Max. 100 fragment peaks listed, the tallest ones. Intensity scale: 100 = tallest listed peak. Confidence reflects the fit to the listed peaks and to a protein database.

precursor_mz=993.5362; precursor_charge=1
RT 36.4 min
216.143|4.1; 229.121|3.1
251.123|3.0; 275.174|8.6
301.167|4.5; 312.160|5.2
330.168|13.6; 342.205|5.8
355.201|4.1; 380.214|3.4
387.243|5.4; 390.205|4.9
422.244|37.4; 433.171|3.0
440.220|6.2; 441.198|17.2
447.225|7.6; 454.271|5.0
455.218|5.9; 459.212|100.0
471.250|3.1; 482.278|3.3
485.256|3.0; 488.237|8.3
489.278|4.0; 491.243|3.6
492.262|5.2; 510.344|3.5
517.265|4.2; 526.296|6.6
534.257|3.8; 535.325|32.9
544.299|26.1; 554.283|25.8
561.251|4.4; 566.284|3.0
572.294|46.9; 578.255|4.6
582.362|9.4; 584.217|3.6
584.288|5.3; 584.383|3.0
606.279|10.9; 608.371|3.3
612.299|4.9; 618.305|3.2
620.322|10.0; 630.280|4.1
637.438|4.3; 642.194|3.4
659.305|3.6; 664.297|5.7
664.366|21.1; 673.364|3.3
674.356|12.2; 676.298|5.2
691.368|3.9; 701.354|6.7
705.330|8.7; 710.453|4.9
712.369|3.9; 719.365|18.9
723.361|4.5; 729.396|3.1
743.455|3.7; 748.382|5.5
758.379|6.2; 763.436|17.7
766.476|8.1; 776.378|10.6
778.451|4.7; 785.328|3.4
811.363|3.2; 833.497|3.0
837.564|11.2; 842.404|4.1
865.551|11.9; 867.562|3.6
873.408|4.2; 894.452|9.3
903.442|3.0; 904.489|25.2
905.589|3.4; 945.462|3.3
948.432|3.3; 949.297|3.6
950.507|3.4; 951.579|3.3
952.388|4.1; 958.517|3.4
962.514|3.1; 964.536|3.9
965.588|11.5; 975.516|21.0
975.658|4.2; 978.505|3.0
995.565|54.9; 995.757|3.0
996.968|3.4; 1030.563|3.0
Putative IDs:
1. TEVEIFGKA - 99%
PTMs: none
Precursor mass error: +11.1 ppm
Share of listed intensity explained: 53%
Bonds covered: 7 of 8
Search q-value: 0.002
Protein match: Cytoplasmic dynein 1 heavy chain 1 (DYNC1H1, Q14204)
Location: 1722-1730
Measured neutral mass: 992.529 Da
Annotated peaks:
- 229.12: internal-EV
- 275.17: y3
- 330.17: b3
- 342.21: internal-VEI
- 390.21: internal-EIF
- 422.24: y4
- 441.20: b4-H2O
- 447.23: internal-EIFG
- 459.21: b4
- 471.25: internal-EVEI
- 489.28: internal-VEIF
- 535.33: y5
- 544.30: a5
- 554.28: b5-H2O
- 572.29: b5
- 664.37: y6
- 691.37: a6
- 701.35: b6-H2O
- 719.37: b6
- 748.38: a7
- 758.38: b7-H2O
- 763.44: y7
- 776.38: b7
- 904.49: b8
- 975.52: precursor-H2O

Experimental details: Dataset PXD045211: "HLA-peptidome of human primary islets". Taxon: Homo sapiens. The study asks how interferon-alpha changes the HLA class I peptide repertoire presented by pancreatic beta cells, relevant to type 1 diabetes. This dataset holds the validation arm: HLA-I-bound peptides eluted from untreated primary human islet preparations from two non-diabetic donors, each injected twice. Islets lysed by bead beating in IGEPAL buffer; HLA-I complexes immunoprecipitated with W6/32 beads, peptides acid-eluted, 5 kDa filtered, C18 cleaned; nanoElute Aurora C18 60 min gradient on timsTOF SCP, DDA-PASEF. Recorded for this sample: material: pancreatic islets; clinical group: non-diabetic donor; treatment: none (untreated); extract: HLA class I-bound peptides (W6/32 immunoprecipitation). The spectra come from peptides that were not subjected to protease digestion. The peptides were measured on timsTOF SCP.